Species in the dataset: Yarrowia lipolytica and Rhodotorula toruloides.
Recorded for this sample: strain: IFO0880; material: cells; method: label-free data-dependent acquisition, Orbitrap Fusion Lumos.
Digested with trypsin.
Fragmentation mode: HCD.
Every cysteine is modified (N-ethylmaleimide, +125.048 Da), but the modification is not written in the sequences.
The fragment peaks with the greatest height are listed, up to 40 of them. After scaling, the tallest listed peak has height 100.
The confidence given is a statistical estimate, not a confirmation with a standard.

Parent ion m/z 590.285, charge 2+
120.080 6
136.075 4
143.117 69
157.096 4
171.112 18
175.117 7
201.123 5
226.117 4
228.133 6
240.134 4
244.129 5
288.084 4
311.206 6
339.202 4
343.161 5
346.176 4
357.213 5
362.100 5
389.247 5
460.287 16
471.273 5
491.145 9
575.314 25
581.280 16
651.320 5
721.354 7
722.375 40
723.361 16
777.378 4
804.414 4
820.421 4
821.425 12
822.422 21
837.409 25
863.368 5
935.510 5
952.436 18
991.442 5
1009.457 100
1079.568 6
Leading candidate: GLGDDFDATLR
How sure: 0.99
Alternatives: none
Explained intensity: 70%
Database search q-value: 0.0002
Peak assignments: 175.117 y1, 389.247 y3, 460.287 y4, 575.314 y5, 722.375 y6, 837.409 y7, 952.436 y8, 1009.457 y9, 171.112 b2, 228.133 b3, 343.161 b4, 991.442 y9-H2O, 143.117 a2, 581.280 prec-H2O 2+, 288.084 int GDD, 120.080 imm(F)